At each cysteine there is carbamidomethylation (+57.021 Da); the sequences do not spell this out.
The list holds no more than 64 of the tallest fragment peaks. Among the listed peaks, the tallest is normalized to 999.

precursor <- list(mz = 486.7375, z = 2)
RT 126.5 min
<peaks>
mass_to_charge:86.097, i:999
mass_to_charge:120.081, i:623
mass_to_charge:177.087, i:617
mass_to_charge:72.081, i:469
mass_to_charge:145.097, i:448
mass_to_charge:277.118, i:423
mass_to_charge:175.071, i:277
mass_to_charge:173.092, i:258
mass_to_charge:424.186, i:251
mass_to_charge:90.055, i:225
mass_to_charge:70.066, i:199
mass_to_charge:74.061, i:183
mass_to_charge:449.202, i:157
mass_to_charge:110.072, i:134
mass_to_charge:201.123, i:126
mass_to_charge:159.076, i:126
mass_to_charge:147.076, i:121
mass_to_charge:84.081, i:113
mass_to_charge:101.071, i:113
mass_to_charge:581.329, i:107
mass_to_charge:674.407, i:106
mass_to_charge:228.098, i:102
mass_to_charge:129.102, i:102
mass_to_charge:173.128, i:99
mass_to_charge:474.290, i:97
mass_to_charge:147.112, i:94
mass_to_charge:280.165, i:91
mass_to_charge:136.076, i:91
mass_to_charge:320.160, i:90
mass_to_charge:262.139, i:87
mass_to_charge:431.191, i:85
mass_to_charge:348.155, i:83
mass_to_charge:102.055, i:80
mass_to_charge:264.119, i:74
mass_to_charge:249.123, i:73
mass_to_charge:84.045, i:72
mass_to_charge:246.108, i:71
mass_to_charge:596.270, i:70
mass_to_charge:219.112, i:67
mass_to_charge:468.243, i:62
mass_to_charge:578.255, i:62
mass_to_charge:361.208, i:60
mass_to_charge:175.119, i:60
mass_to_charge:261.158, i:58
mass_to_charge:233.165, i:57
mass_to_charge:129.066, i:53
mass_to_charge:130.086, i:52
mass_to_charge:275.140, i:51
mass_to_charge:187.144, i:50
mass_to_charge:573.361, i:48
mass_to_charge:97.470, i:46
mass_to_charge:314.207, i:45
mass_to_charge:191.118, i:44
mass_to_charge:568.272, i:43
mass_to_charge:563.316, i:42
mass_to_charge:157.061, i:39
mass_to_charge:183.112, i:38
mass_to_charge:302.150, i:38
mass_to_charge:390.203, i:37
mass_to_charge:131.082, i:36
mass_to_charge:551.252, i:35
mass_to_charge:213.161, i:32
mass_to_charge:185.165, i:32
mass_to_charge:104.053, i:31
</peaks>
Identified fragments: 90.055 -> y1, 177.087 -> y2, 264.119 -> y3, 173.092 -> b2, 320.160 -> b3, 449.202 -> b4, 596.270 -> b5, 159.076 -> y2-H2O, 246.108 -> y3-H2O, 302.150 -> b3-H2O, 431.191 -> b4-H2O, 578.255 -> b5-H2O, 74.061 -> a1, 145.097 -> a2, 568.272 -> a5, 147.076 -> internal-SS-CO, 157.061 -> internal-SS-H2O, 173.128 -> internal-LS-CO, 175.071 -> internal-SS, 183.112 -> internal-LS-H2O, 191.118 -> internal-AF-CO, 201.123 -> internal-LS, 219.112 -> internal-AF, 233.165 -> internal-FL-CO, 249.123 -> internal-FE-CO, 261.158 -> internal-FL, 277.118 -> internal-FE, 348.155 -> internal-AFE, 390.203 -> internal-EFL, 424.186 -> internal-FEF, 84.045 -> E-H2O immonium, 86.097 -> L/I immonium, 102.055 -> E immonium, 120.081 -> F immonium
Sequence: TAFEFLSSA (prob. 99%)
PTMs: none; Formula: C45H65N9O15; Monoisotopic mass: 971.4600 Da; Intensity explained: 70%; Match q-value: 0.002; Protein: Malate dehydrogenase, cytoplasmic (Mdh1, P14152); Residues: 326-334; Neutral mass: 971.460 Da; Termini: one end was not made by the enzyme

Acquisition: Derived from Mus musculus. Sample details: genotype: wild type. The peptides result from digestion with trypsin. Instrument and fragmentation method: Q Exactive Plus, HCD.